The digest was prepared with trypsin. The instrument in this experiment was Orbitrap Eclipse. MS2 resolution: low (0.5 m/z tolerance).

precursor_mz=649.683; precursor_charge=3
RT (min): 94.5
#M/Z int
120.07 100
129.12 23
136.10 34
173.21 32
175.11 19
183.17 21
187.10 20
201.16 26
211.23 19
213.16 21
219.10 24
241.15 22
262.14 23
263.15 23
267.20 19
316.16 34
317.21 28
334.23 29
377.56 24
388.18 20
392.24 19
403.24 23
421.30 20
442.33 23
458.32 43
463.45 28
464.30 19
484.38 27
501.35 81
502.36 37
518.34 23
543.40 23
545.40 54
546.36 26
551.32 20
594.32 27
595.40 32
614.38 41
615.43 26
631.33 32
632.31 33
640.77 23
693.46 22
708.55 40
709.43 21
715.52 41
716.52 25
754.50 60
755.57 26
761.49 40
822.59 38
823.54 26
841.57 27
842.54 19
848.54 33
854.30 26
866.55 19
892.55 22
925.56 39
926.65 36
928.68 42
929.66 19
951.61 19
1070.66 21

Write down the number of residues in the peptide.
18 residues.

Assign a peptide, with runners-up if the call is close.
FADFLVVNLSSPNTPGLR, 99%

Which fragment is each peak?
120.07	imm. F
173.21	y3++
175.11	y1
201.16	b2-H2O
219.10	b2
316.16	b3-H2O
334.23	b3
421.30	y8++
442.33	y4
501.35	b9-H2O++
543.40	y5
594.32	b5
693.46	b6
754.50	y7
755.57	y7 isotope
841.57	y8
928.68	y9
929.66	y9 isotope

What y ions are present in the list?
y1, y3, y4, y5, y7, y8 and y9.

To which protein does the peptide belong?
Dihydroorotate dehydrogenase (quinone), mitochondrial (TGME49_210790, A0A125YJK1), residues 358 to 375.

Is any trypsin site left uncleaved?
None were missed.

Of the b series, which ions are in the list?
b2, b3, b5 and b6.